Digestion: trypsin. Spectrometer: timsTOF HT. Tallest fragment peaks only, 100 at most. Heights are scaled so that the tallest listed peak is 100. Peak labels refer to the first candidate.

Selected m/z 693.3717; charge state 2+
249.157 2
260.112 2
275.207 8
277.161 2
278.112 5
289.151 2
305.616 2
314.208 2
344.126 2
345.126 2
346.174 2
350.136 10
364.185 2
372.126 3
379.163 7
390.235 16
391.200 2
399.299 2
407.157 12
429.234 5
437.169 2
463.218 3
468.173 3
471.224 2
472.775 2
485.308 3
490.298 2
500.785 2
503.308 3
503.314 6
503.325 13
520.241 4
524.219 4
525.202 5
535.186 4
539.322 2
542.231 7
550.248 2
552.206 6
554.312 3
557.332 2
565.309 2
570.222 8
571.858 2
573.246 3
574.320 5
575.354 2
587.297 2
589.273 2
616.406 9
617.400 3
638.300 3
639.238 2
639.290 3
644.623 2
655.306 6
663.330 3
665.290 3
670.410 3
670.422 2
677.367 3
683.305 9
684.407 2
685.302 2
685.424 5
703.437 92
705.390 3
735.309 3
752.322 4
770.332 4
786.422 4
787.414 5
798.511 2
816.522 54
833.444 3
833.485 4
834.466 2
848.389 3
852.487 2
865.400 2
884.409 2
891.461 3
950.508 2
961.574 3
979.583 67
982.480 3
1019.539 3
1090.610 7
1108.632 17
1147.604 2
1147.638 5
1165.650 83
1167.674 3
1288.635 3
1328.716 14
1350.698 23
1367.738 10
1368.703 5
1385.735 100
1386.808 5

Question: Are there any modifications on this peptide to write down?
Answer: No modification to report.

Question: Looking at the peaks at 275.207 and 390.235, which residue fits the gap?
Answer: A residue mass of 115.027, that of aspartate (D), matches the observed gap of 115.028.

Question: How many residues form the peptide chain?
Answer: Peptide length = 12 residues.

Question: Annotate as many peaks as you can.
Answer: 275.207 (y2 +KK); 390.235 (y3 +D); 503.314 (y4 +L); 616.406 (y5 +L); 703.437 (y6 +S); 816.522 (y7 +I); 979.583 (y8 +Y); 490.298 (y8(2+)); 1108.632 (y9 +E); 1165.650 (y10 +G); 1328.716 (y11 +Y); 278.112 (b3 +GYG); 407.157 (b4 +E); 570.222 (b5 +Y); 683.305 (b6 +I); 770.332 (b7 +S); 485.308 (y4-H2O); 685.424 (y6-H2O); 798.511 (y7-H2O); 961.574 (y8-H2O); 1090.610 (y9-H2O); 1147.638 (y10-H2O); 574.320 (y10-H2O(2+)); 552.206 (b5-H2O); 665.290 (b6-H2O); 752.322 (b7-H2O); 865.400 (b8-H2O); 379.163 (a4); 655.306 (a6); 1385.735 (precursor); 314.208 (internal ISL); 350.136 (internal YGE); 364.185 (internal YIS); 429.234 (internal SLLD); 463.218 (internal GEYI)

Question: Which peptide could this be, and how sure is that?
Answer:
* GYGEYISLLDKK 0.99

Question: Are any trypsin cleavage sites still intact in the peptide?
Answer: 1: after K11.

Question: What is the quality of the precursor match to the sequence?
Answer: Computed m/z 693.3692, giving +3.6 ppm error.